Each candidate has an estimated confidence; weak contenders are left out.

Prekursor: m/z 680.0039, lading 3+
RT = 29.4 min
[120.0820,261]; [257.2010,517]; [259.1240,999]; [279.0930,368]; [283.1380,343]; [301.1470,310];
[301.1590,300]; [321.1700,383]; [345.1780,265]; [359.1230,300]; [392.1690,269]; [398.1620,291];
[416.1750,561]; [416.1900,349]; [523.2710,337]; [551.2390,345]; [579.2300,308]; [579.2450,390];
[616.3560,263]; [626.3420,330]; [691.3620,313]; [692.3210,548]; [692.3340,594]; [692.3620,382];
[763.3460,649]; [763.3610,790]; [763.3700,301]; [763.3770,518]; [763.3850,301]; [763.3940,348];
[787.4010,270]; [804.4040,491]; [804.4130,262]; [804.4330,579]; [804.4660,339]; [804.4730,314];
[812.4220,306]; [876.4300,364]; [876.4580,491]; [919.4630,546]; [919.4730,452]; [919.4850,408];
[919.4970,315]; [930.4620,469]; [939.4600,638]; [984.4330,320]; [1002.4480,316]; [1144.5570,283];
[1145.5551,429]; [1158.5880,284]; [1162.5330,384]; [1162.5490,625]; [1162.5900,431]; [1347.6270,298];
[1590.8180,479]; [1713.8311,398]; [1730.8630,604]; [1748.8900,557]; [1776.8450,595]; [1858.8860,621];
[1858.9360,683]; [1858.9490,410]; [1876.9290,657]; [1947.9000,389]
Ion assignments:
  691.3620 y6
  804.4330 y7 +L
  919.4630 y8 +D
  1162.5490 y10 +NE
  301.1470 b3 +DGK
  416.1750 b4 +D
  579.2450 b5 +Y
  692.3210 b6 +I
  763.3610 b7 +A
  876.4580 b8 +L
  1347.6270 b12
  1590.8180 b14 +RS
  1776.8450 b15 +W
  939.4600 b16++ +T
  787.4010 y7-NH3
  1144.5570 y10-H2O
  1145.5551 y10-NH3
  283.1380 b3-H2O
  398.1620 b4-H2O
  930.4620 b16-H2O++
  551.2390 a5
  359.1230 int(NED)
Best match: DGKDYIALNEDLRSWTAA (moderate, 80%); or DGKDYLALNEDLRSWTAA (very low, 20%)
These differ only by I and L, which have the same mass.

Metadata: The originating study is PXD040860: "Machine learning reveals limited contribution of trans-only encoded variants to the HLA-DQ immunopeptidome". The material is from Homo sapiens. The sample: run type: fraction series; strain: IHW09060; material: HLA-homozygous B lymphoblastoid cells; medium: RPMI with 15% fetal bovine serum and sodium pyruvate; extract: HLA-DQ-bound peptides (SPVL3 antibody affinity eluate); fraction: RP-HPLC fraction 24. Peptides analyzed as is, no protease digest. The measurements were made on TripleTOF 5600.